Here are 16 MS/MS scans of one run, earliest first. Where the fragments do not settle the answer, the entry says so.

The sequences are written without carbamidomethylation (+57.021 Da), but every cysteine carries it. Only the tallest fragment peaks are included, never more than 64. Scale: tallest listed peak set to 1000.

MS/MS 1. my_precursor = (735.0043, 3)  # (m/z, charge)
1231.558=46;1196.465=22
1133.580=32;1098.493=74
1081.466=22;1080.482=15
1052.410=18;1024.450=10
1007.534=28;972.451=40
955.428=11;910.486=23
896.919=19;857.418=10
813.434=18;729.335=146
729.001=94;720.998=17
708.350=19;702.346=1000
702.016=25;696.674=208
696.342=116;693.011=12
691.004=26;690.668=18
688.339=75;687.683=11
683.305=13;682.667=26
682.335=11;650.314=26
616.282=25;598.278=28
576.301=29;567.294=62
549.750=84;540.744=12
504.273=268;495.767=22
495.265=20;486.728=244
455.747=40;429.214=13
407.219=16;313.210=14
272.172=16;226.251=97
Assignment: RREESGAAN[Deamidated]GS[Phospho]PPPSGGSRPR
Match confidence: 85%
PTMs: deamidation on N9 and phosphorylation on S11
Monoisotopic mass: 2201.9927 Da
Precursor neutral mass: 2201.991 Da
Explained peaks: 702.346 (prec-H3PO4 3+), 504.273 (y10 2+), 486.728 (b9 2+), 729.335 (prec-NH3 3+), 729.001 (prec-H2O 3+), 549.750 (b11-H3PO4 2+), 1098.493 (b11-H3PO4), 567.294 (y12-H3PO4 2+), 1231.558 (y12), 972.451 (b9), 455.747 (y9 2+), 1133.580 (y12-H3PO4), 598.278 (b12-H3PO4 2+), 1007.534 (y10), 616.282 (y12 2+), 910.486 (y9), 495.767 (y10-H2O 2+ isotope), 1196.465 (b11), 495.265 (y10-H2O 2+), 896.919 (y19-H3PO4 2+), 813.434 (y8), 407.219 (y8 2+), 272.172 (y2), 313.210 (b2), 429.214 (b8 2+), 955.428 (b9-NH3), 857.418 (b8)

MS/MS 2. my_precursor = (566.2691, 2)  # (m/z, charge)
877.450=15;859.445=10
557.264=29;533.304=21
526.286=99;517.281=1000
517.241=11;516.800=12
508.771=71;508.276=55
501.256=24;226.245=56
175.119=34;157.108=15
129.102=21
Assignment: RQFS[Phospho]TGSIR
Match confidence: 45%
Also possible: RQFS[Phospho]TGSLR (prob. 45%)
Mass alone cannot separate the I and L versions.
Precursor neutral mass: 1130.524 Da
Explained peaks under the best match: 517.281 (prec-H3PO4 2+), 175.119 (y1), 557.264 (prec-H2O 2+), 501.256 (b4-H3PO4), 533.304 (y5), 877.450 (y8-H3PO4), 157.108 (y1-H2O), 859.445 (b8-H3PO4)

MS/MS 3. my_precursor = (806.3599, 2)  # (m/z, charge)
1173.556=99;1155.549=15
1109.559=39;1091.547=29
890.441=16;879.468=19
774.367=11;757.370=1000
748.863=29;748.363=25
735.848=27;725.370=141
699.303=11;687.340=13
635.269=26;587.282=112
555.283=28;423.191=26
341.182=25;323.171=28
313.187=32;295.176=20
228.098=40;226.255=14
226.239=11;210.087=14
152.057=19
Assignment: AS[Phospho]SIPADRVPDM[Oxidation]EK
Match confidence: 80%
Also possible: ASS[Phospho]IPADRVPDM[Oxidation]EK (prob. 5%)
Localization is not certain.
Precursor neutral mass: 1610.705 Da
Explained peaks under the best match: 757.370 (prec-H3PO4 2+), 587.282 (y10 2+), 1173.556 (y10), 228.098 (b3-H3PO4), 1109.559 (y10-CH4SO), 1091.547 (b11-H3PO4), 555.283 (y10-CH4SO 2+), 423.191 (y3), 635.269 (y5), 341.182 (b4-H3PO4), 879.468 (b9-H3PO4), 890.441 (y7), 1155.549 (y10-H2O), 687.340 (y12 2+)

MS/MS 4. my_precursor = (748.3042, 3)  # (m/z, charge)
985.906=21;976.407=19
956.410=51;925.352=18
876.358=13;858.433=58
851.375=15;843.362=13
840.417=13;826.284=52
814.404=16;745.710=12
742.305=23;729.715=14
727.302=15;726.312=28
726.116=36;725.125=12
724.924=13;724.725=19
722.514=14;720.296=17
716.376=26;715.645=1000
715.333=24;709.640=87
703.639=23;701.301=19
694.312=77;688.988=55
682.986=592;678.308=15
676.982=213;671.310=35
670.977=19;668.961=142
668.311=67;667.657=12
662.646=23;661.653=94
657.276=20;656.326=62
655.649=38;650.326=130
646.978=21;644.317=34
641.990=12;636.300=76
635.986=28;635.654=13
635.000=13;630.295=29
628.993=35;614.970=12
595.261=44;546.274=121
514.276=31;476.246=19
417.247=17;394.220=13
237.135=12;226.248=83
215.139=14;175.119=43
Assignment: AS[Phospho]PRPM[Oxidation]VERS[Phospho]PSSTS[Phospho]LER
Match confidence: 20%
Also possible: AS[Phospho]PRPM[Oxidation]VERS[Phospho]PS[Phospho]STSLER (prob. 15%); AS[Phospho]PRPM[Oxidation]VERS[Phospho]PSS[Phospho]TSLER (prob. 15%); AS[Phospho]PRPM[Oxidation]VERS[Phospho]PSST[Phospho]SLER (prob. 5%)
Localization is not certain.
Precursor neutral mass: 2241.891 Da
Explained peaks under the best match: 715.645 (prec-H3PO4 3+), 668.961 (y16 3+), 858.433 (y8-H3PO4), 956.410 (y8), 595.261 (b10-H3PO4 2+), 175.119 (y1), 742.305 (prec-H2O 3+), 985.906 (b17-H3PO4 2+), 417.247 (y3), 727.302 (b12-H2O 2+), 876.358 (y14 2+), 394.220 (b4-H3PO4)

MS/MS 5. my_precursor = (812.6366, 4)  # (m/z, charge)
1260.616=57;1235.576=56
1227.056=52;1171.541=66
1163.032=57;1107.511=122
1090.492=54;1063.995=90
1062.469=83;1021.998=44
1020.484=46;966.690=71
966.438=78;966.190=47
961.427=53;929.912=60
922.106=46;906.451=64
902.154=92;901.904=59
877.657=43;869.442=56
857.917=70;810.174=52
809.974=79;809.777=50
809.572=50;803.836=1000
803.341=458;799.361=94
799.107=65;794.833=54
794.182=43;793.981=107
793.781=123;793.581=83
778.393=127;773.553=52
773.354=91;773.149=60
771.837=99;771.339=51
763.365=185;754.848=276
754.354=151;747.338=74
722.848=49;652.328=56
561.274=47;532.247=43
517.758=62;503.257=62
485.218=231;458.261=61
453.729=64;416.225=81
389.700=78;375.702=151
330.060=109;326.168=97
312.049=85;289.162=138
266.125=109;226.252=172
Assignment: HISM[Oxidation]PPVQQSSSQQQDHLLSQQSQQN[Deamidated]NR
Match confidence: 85%
PTMs: oxidation on M4 and deamidation on N26
Monoisotopic mass: 3246.5072 Da
Precursor neutral mass: 3246.517 Da
Explained peaks: 485.218 (b4), 289.162 (y2), 778.393 (b7), 1107.511 (y19 2+), 1063.995 (y18 2+), 966.438 (b17 2+), 389.700 (b7 2+), 747.338 (y6), 1171.541 (y20 2+), 453.729 (b8 2+), 906.451 (b8), 517.758 (b9 2+), 1163.032 (y20-NH3 2+), 1235.576 (y21 2+), 1090.492 (y9), 1227.056 (y21-NH3 2+), 561.274 (b10 2+), 1020.484 (y17 2+), 532.247 (y4)

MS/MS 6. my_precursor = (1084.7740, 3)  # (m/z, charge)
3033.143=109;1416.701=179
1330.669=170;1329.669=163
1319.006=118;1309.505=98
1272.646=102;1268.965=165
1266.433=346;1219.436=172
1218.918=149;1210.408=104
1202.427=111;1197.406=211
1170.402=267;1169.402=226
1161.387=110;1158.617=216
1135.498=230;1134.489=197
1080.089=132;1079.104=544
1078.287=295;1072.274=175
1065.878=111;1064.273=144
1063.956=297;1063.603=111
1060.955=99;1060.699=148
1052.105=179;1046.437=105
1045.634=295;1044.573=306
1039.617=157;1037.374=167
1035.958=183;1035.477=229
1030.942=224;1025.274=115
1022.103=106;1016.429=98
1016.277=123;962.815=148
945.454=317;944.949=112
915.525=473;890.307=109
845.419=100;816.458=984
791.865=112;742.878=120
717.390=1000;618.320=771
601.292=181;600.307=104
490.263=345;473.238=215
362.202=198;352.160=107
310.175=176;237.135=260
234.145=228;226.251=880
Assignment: M[Oxidation]TCQESHFCS[Phospho]PSSSNSGNNEVVVQQQSK
Match confidence: 95%
PTMs: oxidation on M1 and phosphorylation on S10
Monoisotopic mass: 3251.2955 Da
Precursor neutral mass: 3251.300 Da
Explained peaks: 717.390 (y6), 816.458 (y7), 618.320 (y5), 1079.104 (prec-NH3 3+), 915.525 (y8), 1266.433 (b10-H3PO4), 490.263 (y4), 1044.573 (y9), 234.145 (y2), 1169.402 (b20 2+), 1158.617 (y10), 473.238 (y4-NH3), 1197.406 (b9), 362.202 (y3), 601.292 (y5-NH3), 1052.105 (prec-H3PO4 3+), 1416.701 (y13), 1330.669 (y12 isotope), 1037.374 (b8), 1329.669 (y12), 1218.918 (b21 2+), 944.949 (y18 2+), 890.307 (b7), 1210.408 (b21-NH3 2+), 600.307 (y5-H2O), 1272.646 (y11), 1309.505 (b23-NH3 2+)

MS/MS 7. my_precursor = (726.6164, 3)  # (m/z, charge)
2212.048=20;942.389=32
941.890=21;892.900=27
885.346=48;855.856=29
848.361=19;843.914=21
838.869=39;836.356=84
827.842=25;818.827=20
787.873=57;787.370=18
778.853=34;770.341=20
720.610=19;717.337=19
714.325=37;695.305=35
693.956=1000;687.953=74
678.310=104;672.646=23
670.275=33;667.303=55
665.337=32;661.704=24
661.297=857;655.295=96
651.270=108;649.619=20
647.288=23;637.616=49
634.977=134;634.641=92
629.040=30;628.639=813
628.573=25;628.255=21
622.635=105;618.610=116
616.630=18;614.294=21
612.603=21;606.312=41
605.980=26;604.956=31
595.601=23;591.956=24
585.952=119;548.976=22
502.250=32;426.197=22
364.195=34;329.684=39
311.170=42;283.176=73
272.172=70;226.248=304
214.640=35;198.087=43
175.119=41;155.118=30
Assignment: AGS[Phospho]IDETRS[Phospho]FES[Phospho]TERPR
Match confidence: 65%
Also possible: AGS[Phospho]IDET[Phospho]RSFES[Phospho]TERPR (prob. 25%)
Localization is not certain.
Precursor neutral mass: 2176.827 Da
Explained peaks under the best match: 693.956 (prec-H3PO4 3+), 836.356 (y13-H3PO4 2+), 272.172 (y2), 885.346 (y13 2+), 198.087 (b3-H3PO4), 311.170 (b4-H3PO4), 175.119 (y1), 329.684 (y5 2+), 714.325 (y11-H3PO4 2+), 214.640 (y3 2+), 364.195 (y6-H3PO4 2+), 942.389 (y14 2+ isotope), 502.250 (y8-H3PO4 2+), 892.900 (y14-H3PO4 2+), 426.197 (b5-H3PO4), 941.890 (y14 2+), 628.255 (b11-H3PO4 2+), 818.827 (y12-H2O 2+), 720.610 (prec-H2O 3+)

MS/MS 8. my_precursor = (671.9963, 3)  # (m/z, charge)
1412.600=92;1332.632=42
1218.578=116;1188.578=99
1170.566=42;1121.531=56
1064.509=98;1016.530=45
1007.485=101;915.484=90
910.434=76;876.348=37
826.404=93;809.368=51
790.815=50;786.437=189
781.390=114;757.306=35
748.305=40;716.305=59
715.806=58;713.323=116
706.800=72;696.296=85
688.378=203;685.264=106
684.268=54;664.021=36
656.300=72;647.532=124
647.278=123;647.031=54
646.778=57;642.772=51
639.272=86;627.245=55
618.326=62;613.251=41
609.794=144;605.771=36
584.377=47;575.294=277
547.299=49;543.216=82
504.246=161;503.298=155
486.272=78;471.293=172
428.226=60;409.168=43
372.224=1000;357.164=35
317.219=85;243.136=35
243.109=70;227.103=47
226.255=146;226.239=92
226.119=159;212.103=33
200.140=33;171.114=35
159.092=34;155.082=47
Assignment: NQN[Deamidated]GQLGLGDTEDSLVPQK
Match confidence: 95%
PTMs: deamidation on N3
Monoisotopic mass: 2012.9651 Da
Precursor neutral mass: 2012.967 Da
Explained peaks: 372.224 (y3), 786.437 (y7), 471.293 (y4), 713.323 (b7), 1007.485 (prec 2+), 1188.578 (y11), 826.404 (b8), 1412.600 (b14-H2O), 915.484 (y8), 639.272 (b6-NH3), 696.296 (b7-NH3), 543.216 (b5), 656.300 (b6), 243.109 (b2), 584.377 (y5), 1016.530 (y9), 1170.566 (y11-H2O)

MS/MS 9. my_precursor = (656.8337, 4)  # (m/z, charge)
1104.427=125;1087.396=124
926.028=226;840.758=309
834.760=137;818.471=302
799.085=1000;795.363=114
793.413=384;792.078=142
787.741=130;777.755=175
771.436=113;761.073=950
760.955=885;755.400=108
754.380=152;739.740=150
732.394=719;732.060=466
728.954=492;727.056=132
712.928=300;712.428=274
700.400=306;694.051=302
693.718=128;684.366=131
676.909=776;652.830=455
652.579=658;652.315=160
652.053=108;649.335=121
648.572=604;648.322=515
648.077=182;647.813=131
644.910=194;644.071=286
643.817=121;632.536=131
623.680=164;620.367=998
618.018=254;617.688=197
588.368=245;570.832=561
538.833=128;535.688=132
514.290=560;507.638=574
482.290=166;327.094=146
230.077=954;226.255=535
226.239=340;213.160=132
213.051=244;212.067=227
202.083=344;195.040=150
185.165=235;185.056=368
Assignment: DNNSN[Deamidated]NNSKDPALVIPLREPIM[Oxidation]R
Match confidence: 30%
Also possible: DNNSNNN[Deamidated]SKDPALVIPLREPIM[Oxidation]R (prob. 25%); DNNSNN[Deamidated]NSKDPALVIPLREPIM[Oxidation]R (prob. 20%); DNN[Deamidated]SNNNSKDPALVIPLREPIM[Oxidation]R (prob. 15%)
Localization is not certain.
Precursor neutral mass: 2623.306 Da
Explained peaks under the best match: 799.085 (y21 3+), 620.367 (y10 2+), 230.077 (b2), 761.073 (y20 3+), 760.955 (y13 2+), 676.909 (y11 2+), 732.394 (y19 3+ isotope), 652.579 (prec-NH3 4+), 507.638 (y13 3+), 570.832 (y9 2+), 514.290 (y8 2+), 728.954 (y13-CH4SO 2+), 732.060 (y19 3+), 652.830 (prec-NH3 4+ isotope), 202.083 (a2), 694.051 (y18 3+ isotope), 818.471 (y14 2+), 712.928 (y12 2+ isotope), 712.428 (y12 2+), 618.018 (y16 3+ isotope), 588.368 (y10-CH4SO 2+), 213.051 (b2-NH3), 185.165 (internal LV-CO), 212.067 (b2-H2O), 926.028 (y16 2+), 617.688 (y16 3+), 644.910 (y11-CH4SO 2+), 482.290 (y8-CH4SO 2+), 327.094 (b3-NH3), 213.160 (internal LV), 693.718 (y18 3+), 538.833 (y9-CH4SO 2+), 1104.427 (b10), 1087.396 (b10-NH3)

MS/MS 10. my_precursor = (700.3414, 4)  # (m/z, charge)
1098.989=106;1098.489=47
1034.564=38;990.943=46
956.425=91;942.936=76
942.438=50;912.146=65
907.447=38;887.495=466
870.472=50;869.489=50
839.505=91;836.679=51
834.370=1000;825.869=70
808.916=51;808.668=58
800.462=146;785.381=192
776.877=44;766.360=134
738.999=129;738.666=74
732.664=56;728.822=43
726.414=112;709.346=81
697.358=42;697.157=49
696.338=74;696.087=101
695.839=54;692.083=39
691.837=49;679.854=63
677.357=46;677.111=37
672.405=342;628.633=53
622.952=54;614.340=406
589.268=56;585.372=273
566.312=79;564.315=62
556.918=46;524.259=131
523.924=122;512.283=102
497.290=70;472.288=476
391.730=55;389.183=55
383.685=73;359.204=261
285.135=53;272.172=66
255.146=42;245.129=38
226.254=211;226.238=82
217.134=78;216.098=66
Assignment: HFQLNS[Phospho]PTNIHSPNPFSQSLISPR
Match confidence: 85%
Also possible: HFQLNSPTNIHS[Phospho]PNPFSQSLISPR (prob. 10%)
Localization is not certain.
PTMs: phosphorylation on S6
Monoisotopic mass: 2797.3337 Da
Precursor neutral mass: 2797.336 Da
Explained peaks under the best match: 834.370 (b14 2+), 472.288 (y4), 887.495 (y8), 672.405 (y6), 585.372 (y5), 359.204 (y3), 785.381 (b14-H3PO4 2+), 800.462 (y7), 738.999 (b19 3+ isotope), 1098.989 (b19-NH3 2+), 696.087 (prec-NH3 4+), 956.425 (b16 2+), 709.346 (b6-H3PO4), 566.312 (y10 2+), 217.134 (internal PF-CO), 696.338 (prec-NH3 4+ isotope), 738.666 (b19 3+), 216.098 (internal TN), 272.172 (y2), 391.730 (y7-H2O 2+), 695.839 (prec-H2O 4+), 285.135 (b2), 869.489 (y8-H2O), 870.472 (y8-NH3), 1098.489 (b19-H2O 2+), 990.943 (b17-H2O 2+), 728.822 (b12 2+), 255.146 (y2-NH3), 245.129 (internal PF), 1034.564 (y9), 907.447 (b8-H3PO4)

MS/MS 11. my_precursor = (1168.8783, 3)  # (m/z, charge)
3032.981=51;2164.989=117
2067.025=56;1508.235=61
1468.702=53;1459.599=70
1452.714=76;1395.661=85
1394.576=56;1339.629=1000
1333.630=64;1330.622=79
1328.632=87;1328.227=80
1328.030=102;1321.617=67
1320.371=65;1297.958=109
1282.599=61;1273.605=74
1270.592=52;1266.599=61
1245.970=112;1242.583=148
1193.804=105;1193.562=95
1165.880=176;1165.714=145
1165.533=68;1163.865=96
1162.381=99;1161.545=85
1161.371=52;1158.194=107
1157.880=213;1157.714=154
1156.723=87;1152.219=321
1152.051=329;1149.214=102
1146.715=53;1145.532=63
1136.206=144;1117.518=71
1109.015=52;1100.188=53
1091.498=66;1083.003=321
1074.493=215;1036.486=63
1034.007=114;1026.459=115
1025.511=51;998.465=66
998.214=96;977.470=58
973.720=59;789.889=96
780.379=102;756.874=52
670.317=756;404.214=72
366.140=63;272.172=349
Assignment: not identified
Precursor neutral mass: 3503.613 Da

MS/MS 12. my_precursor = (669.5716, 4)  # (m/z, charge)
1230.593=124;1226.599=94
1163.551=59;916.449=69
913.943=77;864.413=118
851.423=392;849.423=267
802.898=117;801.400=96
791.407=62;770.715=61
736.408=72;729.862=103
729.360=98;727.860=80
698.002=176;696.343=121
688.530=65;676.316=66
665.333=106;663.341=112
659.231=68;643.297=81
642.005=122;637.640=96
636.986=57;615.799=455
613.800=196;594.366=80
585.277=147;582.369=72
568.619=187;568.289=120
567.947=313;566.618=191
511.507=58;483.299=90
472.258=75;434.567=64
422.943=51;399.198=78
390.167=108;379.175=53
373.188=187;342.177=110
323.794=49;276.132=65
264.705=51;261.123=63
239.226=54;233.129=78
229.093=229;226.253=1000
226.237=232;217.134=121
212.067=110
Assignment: NNLGWPYEPFQVPDDVKSHW[Trp->Kynurenin]SR
Match confidence: 35%
Precursor neutral mass: 2674.257 Da
Explained peaks: 615.799 (y10 2+), 851.423 (y14 2+), 567.947 (y14 3+), 229.093 (b2), 373.188 (internal PFQ), 585.277 (b5), 1230.593 (y10), 802.898 (y13 2+), 212.067 (b2-NH3), 342.177 (b3), 390.167 (internal PYE), 665.333 (y11 2+), 729.862 (y12 2+ isotope), 729.360 (y12 2+), 399.198 (b4), 472.258 (internal PFQV), 676.316 (y5)

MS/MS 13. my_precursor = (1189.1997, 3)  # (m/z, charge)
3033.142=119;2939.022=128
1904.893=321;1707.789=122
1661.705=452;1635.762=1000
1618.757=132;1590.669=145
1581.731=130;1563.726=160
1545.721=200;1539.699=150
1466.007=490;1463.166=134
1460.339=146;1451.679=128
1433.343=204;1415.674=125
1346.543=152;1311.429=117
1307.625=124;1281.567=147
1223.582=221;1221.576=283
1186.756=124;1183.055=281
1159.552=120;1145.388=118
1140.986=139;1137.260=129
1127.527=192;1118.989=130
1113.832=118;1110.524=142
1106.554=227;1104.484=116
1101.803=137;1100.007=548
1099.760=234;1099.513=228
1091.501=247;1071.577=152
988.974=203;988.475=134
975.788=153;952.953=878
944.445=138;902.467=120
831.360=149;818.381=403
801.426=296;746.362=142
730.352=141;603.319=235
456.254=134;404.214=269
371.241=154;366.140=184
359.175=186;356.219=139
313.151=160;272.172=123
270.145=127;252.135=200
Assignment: MVQT[Phospho]ASSFKGDNPFAPTAPSTEN[Deamidated]GFTPTPDMLK
Match confidence: 90%
PTMs: phosphorylation on T4 and deamidation on N23
Monoisotopic mass: 3564.5830 Da
Precursor neutral mass: 3564.577 Da
Explained peaks: 1635.762 (y15), 952.953 (y18 2+), 1661.705 (b15), 818.381 (y15 2+), 1904.893 (y18), 801.426 (y7), 1221.576 (y11), 603.319 (y5), 1106.554 (y10), 988.974 (y19 2+ isotope), 252.135 (internal APT-H2O), 359.175 (b3), 1563.726 (b15-H3PO4), 1346.543 (b12), 831.360 (b15 2+), 1590.669 (b14), 1110.524 (y21 2+), 944.445 (y18-NH3 2+), 988.475 (y19 2+), 1618.757 (y15-NH3), 1451.679 (y13), 270.145 (internal APT), 902.467 (y8)

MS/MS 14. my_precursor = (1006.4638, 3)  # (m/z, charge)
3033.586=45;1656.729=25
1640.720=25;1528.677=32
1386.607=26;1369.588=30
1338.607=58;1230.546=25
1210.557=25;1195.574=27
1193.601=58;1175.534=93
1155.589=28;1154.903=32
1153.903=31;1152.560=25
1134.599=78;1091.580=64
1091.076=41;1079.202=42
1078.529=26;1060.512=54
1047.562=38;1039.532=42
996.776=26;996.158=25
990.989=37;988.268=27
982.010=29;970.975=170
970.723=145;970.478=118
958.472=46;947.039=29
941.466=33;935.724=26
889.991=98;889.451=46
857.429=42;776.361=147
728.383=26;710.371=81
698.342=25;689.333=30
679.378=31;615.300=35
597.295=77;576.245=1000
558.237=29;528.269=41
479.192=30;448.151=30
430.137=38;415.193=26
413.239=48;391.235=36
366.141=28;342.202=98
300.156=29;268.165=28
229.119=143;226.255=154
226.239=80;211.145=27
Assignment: DLIADSIETVM[Oxidation]SAQWYDGNISIPGCDK as its M+3 isotope
Match confidence: 75%
Also possible: DLIADSIETVM[Oxidation]SAQ[Deamidated]WYDGNISIPGCDK as its M+2 isotope (prob. 20%); DLIADSIETVMSAQW[Oxidation]YDGNISIPGCDK as its M+3 isotope (prob. 5%)
Precursor neutral mass: 3016.370 Da (M+3 peak)
Explained peaks under the best match: 576.245 (y5), 776.361 (y7), 229.119 (b2), 342.202 (b3), 1175.534 (y11), 710.371 (b7-H2O), 597.295 (b6-H2O), 1338.607 (y12), 1060.512 (y10), 413.239 (b4), 889.451 (y8), 958.472 (b9), 857.429 (b8), 1039.532 (b10-H2O), 528.269 (b5), 430.137 (internal PGCD), 615.300 (b6), 479.192 (y4), 689.333 (y6), 300.156 (internal IAD), 558.237 (y5-H2O), 268.165 (internal IPG), 211.145 (internal IP), 728.383 (b7)

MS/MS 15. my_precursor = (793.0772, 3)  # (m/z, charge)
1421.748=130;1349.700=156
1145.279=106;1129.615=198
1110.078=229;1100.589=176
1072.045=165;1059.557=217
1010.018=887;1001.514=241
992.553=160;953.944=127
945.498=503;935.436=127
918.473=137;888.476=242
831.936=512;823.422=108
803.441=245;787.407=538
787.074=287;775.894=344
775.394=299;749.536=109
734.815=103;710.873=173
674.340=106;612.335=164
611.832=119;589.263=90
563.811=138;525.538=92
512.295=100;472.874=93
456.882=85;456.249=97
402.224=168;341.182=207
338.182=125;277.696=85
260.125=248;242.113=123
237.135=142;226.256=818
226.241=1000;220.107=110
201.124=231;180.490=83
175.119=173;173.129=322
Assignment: SATVENLIEAGYHSW[Trp->Kynurenin]SNLLLR
Match confidence: 80%
Precursor neutral mass: 2376.210 Da
Explained peaks: 1010.018 (y17 2+), 787.407 (prec-NH3 3+), 831.936 (y14 2+), 945.498 (y16 2+), 775.894 (y13 2+ isotope), 173.129 (internal TV-CO), 775.394 (y13 2+), 787.074 (prec-H2O 3+), 260.125 (b3), 888.476 (y15 2+), 1001.514 (y17-NH3 2+), 201.124 (internal TV), 1110.078 (y19 2+), 1059.557 (y18 2+), 341.182 (b4-H2O), 1129.615 (y9), 175.119 (y1), 710.873 (y12 2+), 992.553 (y8), 1349.700 (y11), 242.113 (b3-H2O), 823.422 (y14-NH3 2+), 456.249 (internal VENL)

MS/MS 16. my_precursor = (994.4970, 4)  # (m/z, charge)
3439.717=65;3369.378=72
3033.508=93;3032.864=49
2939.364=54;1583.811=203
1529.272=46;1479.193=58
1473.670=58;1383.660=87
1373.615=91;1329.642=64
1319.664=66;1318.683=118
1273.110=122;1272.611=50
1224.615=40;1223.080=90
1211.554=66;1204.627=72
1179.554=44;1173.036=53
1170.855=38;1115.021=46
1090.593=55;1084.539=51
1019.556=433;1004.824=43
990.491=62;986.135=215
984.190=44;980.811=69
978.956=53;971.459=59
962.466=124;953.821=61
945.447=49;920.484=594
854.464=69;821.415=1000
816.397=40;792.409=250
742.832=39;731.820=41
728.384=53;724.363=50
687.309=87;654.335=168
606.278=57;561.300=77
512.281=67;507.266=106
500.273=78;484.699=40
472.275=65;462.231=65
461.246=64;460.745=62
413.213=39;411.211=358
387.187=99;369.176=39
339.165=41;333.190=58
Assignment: LGSEILN[Deamidated]GVLY[Phospho]HSAQPGPSSSPTAVLNNAVVPYVETGR
Match confidence: 85%
PTMs: deamidation on N7 and phosphorylation on Y11
Monoisotopic mass: 3973.9463 Da
Precursor neutral mass: 3973.959 Da
Explained peaks: 821.415 (y7), 920.484 (y8), 1019.556 (y9), 411.211 (y7 2+), 1273.110 (b25 2+ isotope), 1318.683 (y12), 387.187 (b4), 1223.080 (b24 2+), 500.273 (b5), 561.300 (y5), 1204.627 (y11), 472.275 (a5), 462.231 (y4), 461.246 (y8 2+ isotope), 460.745 (y8 2+), 333.190 (y3), 1090.593 (y10), 2939.364 (b29-NH3), 728.384 (b7), 1272.611 (b25 2+), 724.363 (y6), 339.165 (internal PGPS), 369.176 (b4-H2O), 413.213 (internal LNNA)

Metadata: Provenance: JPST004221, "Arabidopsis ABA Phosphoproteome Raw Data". In terms of species, the sample is from Arabidopsis thaliana. Recorded for this sample: strain: Col-0; genotype: wild type; material: shoot; treatment: abscisic acid (ABA); dose: 50 µM; time: 90 min; extract: phosphopeptide enrichment (HAMMOC). For digestion, trypsin was used. The spectra come from Q Exactive, and fragmentation was by HCD.